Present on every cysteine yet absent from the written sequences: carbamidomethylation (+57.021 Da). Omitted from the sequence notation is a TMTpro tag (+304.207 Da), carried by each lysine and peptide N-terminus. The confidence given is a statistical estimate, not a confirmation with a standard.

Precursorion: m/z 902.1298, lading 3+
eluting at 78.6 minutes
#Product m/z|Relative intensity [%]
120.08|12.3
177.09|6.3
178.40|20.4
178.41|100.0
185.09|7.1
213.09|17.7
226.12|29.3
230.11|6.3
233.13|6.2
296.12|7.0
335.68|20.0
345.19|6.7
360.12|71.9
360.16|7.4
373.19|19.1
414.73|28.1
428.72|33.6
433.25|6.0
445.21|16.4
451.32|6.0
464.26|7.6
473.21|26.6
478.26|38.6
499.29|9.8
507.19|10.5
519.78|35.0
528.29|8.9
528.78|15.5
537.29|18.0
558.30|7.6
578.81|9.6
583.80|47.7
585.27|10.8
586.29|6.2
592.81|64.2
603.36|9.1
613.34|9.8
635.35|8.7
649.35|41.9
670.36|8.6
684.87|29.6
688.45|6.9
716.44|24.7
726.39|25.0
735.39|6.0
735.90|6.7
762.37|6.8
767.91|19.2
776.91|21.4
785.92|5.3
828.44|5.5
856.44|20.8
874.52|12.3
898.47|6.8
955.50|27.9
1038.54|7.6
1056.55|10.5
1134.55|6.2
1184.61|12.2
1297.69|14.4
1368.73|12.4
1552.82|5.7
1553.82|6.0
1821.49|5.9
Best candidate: GHNGWVTQIATTPQFPDM[Oxidation]ILSA
Match probability: 95%
Other contenders: n/a
Modified residues: oxidation on M18 | Backbone bonds with an ion: 14 of 21 | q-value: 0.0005 | Peptide ends: one end was not made by the enzyme | Order not shown by the fragments: G1-H2, P13-Q14, P16-L20, S21-A22
Fragment matches:
* 120.08 = imm. F
* 177.09 = y2
* 185.09 = int PD-CO
* 213.09 = int PD
* 226.12 = int PQ
* 230.11 = int TQ
* 335.68 = b4^2
* 360.12 = int PDM[Oxidation]
* 360.16 = int FPD
* 373.19 = int PQF
* 428.72 = b5^2
* 473.21 = int PDM[Oxidation]I
* 478.26 = b6^2
* 499.29 = b2
* 507.19 = int FPDM[Oxidation]
* 519.78 = b7-H2O^2
* 528.78 = b7^2
* 583.80 = b8-H2O^2
* 585.27 = int PQFPD
* 586.29 = int PDM[Oxidation]IL
* 592.81 = b8^2
* 613.34 = b3
* 649.35 = b9^2
* 670.36 = b4
* 684.87 = b10^2
* 726.39 = b11-H2O^2
* 735.39 = b11^2
* 735.90 = b11^2 M+1
* 762.37 = y7
* 776.91 = b12-H2O^2
* 785.92 = b12^2
* 828.44 = a5
* 856.44 = b5
* 898.47 = b14^2
* 955.50 = b6
* 1038.54 = b7-H2O
* 1056.55 = b7
* 1134.55 = y10
* 1184.61 = b8
* 1297.69 = b9
* 1368.73 = b10
* 1552.82 = b12-H2O
* 1553.82 = b12-H2O M+1

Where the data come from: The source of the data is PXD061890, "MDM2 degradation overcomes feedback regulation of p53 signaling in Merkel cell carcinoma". organism=Homo sapiens. Peptides were produced with trypsin as the protease. Setup: Orbitrap Fusion Lumos, HCD.